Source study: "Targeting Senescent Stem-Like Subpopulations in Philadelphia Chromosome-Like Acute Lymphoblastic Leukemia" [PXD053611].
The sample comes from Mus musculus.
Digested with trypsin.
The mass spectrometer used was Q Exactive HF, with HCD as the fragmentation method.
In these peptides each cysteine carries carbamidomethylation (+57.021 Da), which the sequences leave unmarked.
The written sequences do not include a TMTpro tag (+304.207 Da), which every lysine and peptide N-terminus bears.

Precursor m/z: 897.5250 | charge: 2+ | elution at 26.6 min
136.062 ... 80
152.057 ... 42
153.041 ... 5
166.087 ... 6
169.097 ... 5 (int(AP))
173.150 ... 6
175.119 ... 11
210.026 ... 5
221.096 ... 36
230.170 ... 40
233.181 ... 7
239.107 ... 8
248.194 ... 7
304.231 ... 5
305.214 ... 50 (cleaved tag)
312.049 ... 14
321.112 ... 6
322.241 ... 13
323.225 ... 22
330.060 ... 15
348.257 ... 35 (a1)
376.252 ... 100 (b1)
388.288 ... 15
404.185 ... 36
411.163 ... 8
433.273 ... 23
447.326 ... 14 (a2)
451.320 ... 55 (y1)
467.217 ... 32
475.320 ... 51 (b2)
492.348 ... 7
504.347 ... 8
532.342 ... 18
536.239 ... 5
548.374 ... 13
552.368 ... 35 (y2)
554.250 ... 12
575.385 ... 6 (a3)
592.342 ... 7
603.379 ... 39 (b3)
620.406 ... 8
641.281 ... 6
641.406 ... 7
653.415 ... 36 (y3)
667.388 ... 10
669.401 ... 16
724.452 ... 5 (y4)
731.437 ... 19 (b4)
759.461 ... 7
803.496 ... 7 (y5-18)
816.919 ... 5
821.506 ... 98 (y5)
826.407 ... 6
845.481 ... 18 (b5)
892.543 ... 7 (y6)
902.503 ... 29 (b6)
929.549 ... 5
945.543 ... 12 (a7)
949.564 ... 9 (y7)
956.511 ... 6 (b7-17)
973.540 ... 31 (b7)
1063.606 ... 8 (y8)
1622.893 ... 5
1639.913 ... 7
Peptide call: AVQQNGAPATTK
Estimated confidence: 0.99
Calculated mass: 1793.0292 Da
Intensity explained: 53%
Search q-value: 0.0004
Protein: Very long chain fatty acid elongase 1 (Elovl1, Q9JLJ5)
Protein's organism: Mus musculus
Precursor neutral mass: 1793.035 Da